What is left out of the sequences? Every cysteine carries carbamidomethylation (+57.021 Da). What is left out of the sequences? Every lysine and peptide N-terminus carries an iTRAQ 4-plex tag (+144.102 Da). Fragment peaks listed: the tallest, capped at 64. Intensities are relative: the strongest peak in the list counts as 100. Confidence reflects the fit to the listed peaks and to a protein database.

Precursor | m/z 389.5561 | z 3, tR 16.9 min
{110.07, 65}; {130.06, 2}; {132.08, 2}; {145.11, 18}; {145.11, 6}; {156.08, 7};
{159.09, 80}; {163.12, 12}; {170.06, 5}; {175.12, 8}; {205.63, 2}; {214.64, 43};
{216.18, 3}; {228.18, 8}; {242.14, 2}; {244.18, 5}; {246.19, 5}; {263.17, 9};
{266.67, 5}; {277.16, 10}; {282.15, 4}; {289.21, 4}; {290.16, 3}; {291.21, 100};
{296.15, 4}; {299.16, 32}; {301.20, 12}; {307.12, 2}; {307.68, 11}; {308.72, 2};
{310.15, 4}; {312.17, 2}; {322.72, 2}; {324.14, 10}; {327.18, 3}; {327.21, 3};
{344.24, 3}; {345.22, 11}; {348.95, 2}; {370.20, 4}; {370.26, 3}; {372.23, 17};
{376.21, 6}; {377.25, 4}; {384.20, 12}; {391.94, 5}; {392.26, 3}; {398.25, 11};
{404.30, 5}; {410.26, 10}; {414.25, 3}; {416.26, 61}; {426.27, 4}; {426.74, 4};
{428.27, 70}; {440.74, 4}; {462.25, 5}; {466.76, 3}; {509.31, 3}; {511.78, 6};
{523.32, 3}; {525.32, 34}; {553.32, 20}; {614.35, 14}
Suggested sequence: VTAHWHK (fairly confident, 90%)
Bond coverage: 6 of 6
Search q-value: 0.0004
Protein match: Trafficking protein particle complex subunit 5 (TRAPPC5, Q8IUR0)
Residues: 160-166
Taxon: Homo sapiens
Neutral mass: 1165.646 Da
Stretches of unproven order: none
Marked peaks: 110.07 is immonium H, 159.09 is immonium W, 214.64 is y2^2+, 216.18 is a1, 244.18 is b1, 277.16 is b4^2+, 291.21 is y1, 296.15 is internal HW-CO, 299.16 is y3-NH3^2+, 307.68 is y3^2+, 310.15 is internal TAH, 324.14 is internal HW, 327.21 is b2-H2O, 345.22 is b2, 370.20 is b5^2+, 376.21 is y4^2+, 398.25 is b3-H2O, 410.26 is y2-H2O, 416.26 is b3, 428.27 is y2, 462.25 is y6^2+, 525.32 is a4, 553.32 is b4, 614.35 is y3

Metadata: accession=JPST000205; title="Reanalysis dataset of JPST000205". This sample is of Homo sapiens origin. Experimental condition: strain: HCT116; material: cells; health: colorectal cancer; itraq mix: metastatic clone (116, 117) vs non-metastatic parent clone (114, 115). The proteins had been digested by trypsin. MS/MS acquired on LTQ Orbitrap Velos.